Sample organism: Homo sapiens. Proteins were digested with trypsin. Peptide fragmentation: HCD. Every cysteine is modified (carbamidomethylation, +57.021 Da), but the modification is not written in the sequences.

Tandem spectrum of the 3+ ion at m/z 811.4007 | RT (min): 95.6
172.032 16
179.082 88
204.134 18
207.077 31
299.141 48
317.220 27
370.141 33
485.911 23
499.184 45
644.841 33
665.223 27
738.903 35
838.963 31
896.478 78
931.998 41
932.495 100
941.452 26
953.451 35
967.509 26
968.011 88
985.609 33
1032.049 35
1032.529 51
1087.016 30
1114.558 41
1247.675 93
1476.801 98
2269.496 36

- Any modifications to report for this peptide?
  Yes - carbamylation on the N-terminus.

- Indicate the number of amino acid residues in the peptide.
  It has 20 residues.

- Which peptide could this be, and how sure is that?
  (carb)-YYEAADTVTQFDNVRLWLGK, probability 0.99

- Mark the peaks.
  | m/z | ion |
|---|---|
| 1476.801 | y12 |
| 1247.675 | y10 |
| 179.082 | a1 |
| 896.478 | y15++ |
| 499.184 | b3 |
| 931.998 | y16++ |
| 738.903 | y12++ |
| 1032.049 | y18++ |
| 985.609 | y8 |
| 370.141 | b2 |
| 838.963 | y14++ |
| 207.077 | b1 |
| 317.220 | y3 |
| 967.509 | y17++ |
| 204.134 | y2 |